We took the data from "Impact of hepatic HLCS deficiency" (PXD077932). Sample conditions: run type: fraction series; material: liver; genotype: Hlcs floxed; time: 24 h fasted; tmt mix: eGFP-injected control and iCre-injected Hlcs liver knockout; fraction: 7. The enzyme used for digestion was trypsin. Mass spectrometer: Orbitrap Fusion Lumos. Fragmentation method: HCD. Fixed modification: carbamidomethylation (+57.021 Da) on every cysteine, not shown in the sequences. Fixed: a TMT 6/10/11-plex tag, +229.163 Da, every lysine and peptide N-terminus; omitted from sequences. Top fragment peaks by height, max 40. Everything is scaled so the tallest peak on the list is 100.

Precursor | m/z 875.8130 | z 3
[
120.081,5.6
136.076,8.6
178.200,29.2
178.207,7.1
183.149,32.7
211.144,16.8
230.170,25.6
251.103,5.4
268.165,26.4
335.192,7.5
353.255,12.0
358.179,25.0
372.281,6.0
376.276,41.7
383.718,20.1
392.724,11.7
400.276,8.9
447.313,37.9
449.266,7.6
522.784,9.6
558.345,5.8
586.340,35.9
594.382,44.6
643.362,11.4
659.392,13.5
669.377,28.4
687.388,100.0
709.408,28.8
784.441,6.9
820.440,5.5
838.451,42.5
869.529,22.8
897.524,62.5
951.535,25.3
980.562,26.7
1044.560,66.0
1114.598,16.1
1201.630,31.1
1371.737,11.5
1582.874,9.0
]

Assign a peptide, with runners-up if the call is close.
GIGETPIM[Oxidation]PLGISYIEDFAK (99%)

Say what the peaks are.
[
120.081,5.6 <F immonium>
136.076,8.6 <Y immonium>
178.200,29.2 <unassigned>
178.207,7.1 <unassigned>
183.149,32.7 <internal-PI-28>
211.144,16.8 <internal-PI>
230.170,25.6 <tag ion>
251.103,5.4 <internal-SY>
268.165,26.4 <internal-PLG>
335.192,7.5 <unassigned>
353.255,12.0 <unassigned>
358.179,25.0 <internal-PIM[Oxidation]>
372.281,6.0 <a(2)>
376.276,41.7 <y(1)>
383.718,20.1 <unassigned>
392.724,11.7 <unassigned>
400.276,8.9 <b(2)>
447.313,37.9 <y(2)>
449.266,7.6 <unassigned>
522.784,9.6 <unassigned>
558.345,5.8 <a(4)>
586.340,35.9 <b(4)>
594.382,44.6 <y(3)>
643.362,11.4 <unassigned>
659.392,13.5 <a(5)>
669.377,28.4 <b(5)-18>
687.388,100.0 <b(5)>
709.408,28.8 <y(4)>
784.441,6.9 <b(6)>
820.440,5.5 <y(5)-18>
838.451,42.5 <y(5)>
869.529,22.8 <a(7)>
897.524,62.5 <b(7)>
951.535,25.3 <y(6)>
980.562,26.7 <b(8)-64>
1044.560,66.0 <b(8)>
1114.598,16.1 <y(7)>
1201.630,31.1 <y(8)>
1371.737,11.5 <y(10)>
1582.874,9.0 <unassigned>
]

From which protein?
Solute carrier organic anion transporter family member 1A1 (Slco1a1, Q9QXZ6), residues 169 to 188; number of other genes with the same peptide: 2.